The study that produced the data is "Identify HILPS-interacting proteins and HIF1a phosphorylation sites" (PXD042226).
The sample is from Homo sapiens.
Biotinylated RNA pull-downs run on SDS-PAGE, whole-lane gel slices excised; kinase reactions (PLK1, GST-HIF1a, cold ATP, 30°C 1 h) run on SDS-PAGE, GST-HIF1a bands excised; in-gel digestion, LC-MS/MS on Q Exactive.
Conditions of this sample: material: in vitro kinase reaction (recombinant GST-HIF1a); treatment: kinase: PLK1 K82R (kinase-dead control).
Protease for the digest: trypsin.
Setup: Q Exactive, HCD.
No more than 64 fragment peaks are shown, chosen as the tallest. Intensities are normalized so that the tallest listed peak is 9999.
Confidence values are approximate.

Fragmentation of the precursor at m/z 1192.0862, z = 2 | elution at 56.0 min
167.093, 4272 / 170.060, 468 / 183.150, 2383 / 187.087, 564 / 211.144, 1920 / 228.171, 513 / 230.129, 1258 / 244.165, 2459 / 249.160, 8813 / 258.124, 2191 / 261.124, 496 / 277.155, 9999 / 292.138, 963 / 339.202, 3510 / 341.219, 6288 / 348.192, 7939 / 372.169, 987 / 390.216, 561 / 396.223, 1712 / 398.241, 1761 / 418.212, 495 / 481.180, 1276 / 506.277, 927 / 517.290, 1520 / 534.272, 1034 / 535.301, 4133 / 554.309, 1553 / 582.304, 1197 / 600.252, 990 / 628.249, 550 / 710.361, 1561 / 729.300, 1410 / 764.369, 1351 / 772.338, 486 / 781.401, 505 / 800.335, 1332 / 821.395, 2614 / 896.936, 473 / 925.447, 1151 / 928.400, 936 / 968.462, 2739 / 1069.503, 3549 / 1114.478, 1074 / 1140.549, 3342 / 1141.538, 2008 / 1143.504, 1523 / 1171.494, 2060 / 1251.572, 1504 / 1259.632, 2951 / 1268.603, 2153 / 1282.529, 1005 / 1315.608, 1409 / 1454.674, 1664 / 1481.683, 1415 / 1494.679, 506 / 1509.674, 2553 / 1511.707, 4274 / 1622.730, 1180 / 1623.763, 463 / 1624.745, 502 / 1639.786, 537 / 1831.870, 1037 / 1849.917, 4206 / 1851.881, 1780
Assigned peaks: 183.15 int PL-CO, 211.14 int PL, 230.13 int AW-CO, 244.17 y2, 249.16 a2, 258.12 int AW, 277.16 b2, 292.14 int H[Carbamidomethyl]P, 339.20 int PLQ, 341.22 y3, 348.19 b3, 372.17 int QGW, 396.22 int PLQG, 506.28 a4, 517.29 y4-H2O, 534.27 b4, 535.30 y4, 582.30 int PLQGW, 710.36 int PLQGWQ, 764.37 y7, 821.40 y8, 925.45 y17++, 968.46 y9, 1069.50 y10, 1140.55 y11, 1251.57 y12-NH3, 1268.60 y12, 1454.67 y13, 1494.68 y14-NH3, 1511.71 y14, 1622.73 y15-NH3, 1639.79 y15, 1831.87 b17-NH3, 1849.92 y17
Sequences that fit:
- YIAWPLQGWQATFGGGDH[Carbamidomethyl]PPK	0.75
Observed mass: 2382.158 Da